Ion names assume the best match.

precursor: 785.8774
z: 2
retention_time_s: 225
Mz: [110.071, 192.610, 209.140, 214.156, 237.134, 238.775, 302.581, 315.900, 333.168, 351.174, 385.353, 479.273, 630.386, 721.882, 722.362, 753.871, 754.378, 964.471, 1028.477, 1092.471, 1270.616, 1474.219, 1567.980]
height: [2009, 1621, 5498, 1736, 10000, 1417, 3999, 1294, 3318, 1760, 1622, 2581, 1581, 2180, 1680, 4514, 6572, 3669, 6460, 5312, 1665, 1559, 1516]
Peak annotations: 1092.47 -> y10, 237.13 -> b2, 351.17 -> b3, 479.27 -> b4, 1028.48 -> y10-CH4SO, 1270.62 -> y12-CH4SO, 333.17 -> b3-H2O, 209.14 -> a2, 110.07 -> imm H
Peptide: HVNKPPVSGGEM(ox)M(ox)R
Chance of being right: 60%
Alternative assignments: none in contention
Observed mass: 1569.740 Da

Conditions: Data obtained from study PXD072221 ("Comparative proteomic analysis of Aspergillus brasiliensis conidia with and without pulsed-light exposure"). Sampled organism(s): Aspergillus brasiliensis CBS 101740. Experimental condition: strain: CBS 101740; material: conidia; treatment: untreated control; dose: 0 J/cm2. Proteins were digested with trypsin. Tandem mass spectra were obtained on Q Exactive HF.